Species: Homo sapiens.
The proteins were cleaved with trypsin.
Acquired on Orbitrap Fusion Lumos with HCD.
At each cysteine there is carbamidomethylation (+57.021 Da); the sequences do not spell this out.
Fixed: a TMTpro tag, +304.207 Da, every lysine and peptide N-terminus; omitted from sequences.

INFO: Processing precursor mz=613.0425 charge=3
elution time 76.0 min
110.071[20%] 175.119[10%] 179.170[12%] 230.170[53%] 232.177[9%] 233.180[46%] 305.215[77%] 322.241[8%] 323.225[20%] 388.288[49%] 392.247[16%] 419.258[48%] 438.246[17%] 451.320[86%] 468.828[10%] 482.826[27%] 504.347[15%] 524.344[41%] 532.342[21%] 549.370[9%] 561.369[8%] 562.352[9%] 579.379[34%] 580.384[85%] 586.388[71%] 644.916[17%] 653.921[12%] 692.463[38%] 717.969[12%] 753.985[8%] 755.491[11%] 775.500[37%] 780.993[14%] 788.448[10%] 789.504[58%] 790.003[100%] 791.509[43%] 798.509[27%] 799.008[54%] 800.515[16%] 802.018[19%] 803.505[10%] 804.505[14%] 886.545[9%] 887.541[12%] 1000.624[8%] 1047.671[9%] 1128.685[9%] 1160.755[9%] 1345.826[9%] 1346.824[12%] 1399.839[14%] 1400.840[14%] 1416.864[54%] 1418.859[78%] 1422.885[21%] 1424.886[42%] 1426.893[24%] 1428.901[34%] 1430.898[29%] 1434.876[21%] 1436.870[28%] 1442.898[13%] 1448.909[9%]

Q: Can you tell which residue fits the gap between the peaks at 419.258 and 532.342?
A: Delta = 113.084; match: leucine or isoleucine (L/I) (residue mass 113.084).

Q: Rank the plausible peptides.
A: NLKT[Phospho]LQK (0.90); alternatively NIKT[Phospho]LQK (0.10)

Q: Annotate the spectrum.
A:
y1	451.320
y2	579.379
y3	692.463
y6	1418.859
b1	419.258
b2	532.342
b3²⁺	482.826
y2-H2O	561.369
y2-NH3	562.352
y4-H3PO4	775.500
b4-H3PO4²⁺	524.344
b5-H3PO4	1160.755
b6-H3PO4²⁺	644.916
a2	504.347
p-H3PO4³⁺	580.384
intact tag	305.215